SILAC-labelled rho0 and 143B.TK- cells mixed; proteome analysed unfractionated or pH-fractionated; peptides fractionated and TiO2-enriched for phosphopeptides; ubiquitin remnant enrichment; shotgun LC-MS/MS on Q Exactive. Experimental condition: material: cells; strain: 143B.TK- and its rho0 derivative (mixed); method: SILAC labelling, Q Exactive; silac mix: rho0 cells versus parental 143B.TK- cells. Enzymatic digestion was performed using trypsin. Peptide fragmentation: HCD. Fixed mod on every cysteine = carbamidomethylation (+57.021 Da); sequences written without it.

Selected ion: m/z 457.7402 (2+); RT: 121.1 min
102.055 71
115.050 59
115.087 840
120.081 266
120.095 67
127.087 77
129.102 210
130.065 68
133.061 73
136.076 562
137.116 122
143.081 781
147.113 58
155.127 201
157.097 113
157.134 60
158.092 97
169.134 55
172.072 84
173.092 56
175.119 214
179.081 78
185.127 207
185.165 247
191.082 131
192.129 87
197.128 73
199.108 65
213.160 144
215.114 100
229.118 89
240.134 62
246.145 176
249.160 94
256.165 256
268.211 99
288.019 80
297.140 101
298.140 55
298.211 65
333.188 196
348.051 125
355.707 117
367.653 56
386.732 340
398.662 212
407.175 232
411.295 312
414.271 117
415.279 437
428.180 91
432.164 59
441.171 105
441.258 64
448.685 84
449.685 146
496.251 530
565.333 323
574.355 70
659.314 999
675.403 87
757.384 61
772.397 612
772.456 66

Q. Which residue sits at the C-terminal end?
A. That is arginine (R).

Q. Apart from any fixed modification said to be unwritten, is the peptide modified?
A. Yes, it carries carbamylation on the N-terminus.

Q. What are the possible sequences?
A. (carb)-VLYYTGR 0.99

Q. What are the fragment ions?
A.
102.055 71 ?
115.050 59 ?
115.087 840 a1
120.081 266 ?
120.095 67 ?
127.087 77 ?
129.102 210 ?
130.065 68 ?
133.061 73 ?
136.076 562 Y immonium
137.116 122 ?
143.081 781 b1
147.113 58 ?
155.127 201 ?
157.097 113 ?
157.134 60 ?
158.092 97 y1-17
169.134 55 ?
172.072 84 ?
173.092 56 ?
175.119 214 y1
179.081 78 ?
185.127 207 ?
185.165 247 ?
191.082 131 ?
192.129 87 ?
197.128 73 ?
199.108 65 ?
213.160 144 ?
215.114 100 y2-17
229.118 89 ?
240.134 62 ?
246.145 176 ?
249.160 94 ?
256.165 256 b2
268.211 99 ?
288.019 80 ?
297.140 101 ?
298.140 55 ?
298.211 65 ?
333.188 196 y3
348.051 125 ?
355.707 117 ?
367.653 56 ?
386.732 340 ?
398.662 212 ?
407.175 232 ?
411.295 312 ?
414.271 117 ?
415.279 437 ?
428.180 91 internal YYT
432.164 59 ?
441.171 105 ?
441.258 64 ?
448.685 84 ?
449.685 146 ?
496.251 530 y4
565.333 323 ?
574.355 70 ?
659.314 999 y5
675.403 87 ?
757.384 61 ?
772.397 612 y6
772.456 66 ?

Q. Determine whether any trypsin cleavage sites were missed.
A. No, none.

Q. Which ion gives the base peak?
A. mz=659.314; ion=y5; description=the last 5 residues (YYTGR), charge 1+

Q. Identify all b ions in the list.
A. b1 and b2.

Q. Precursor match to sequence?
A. A theoretical m/z of 457.7402 puts the error at +0.1 ppm.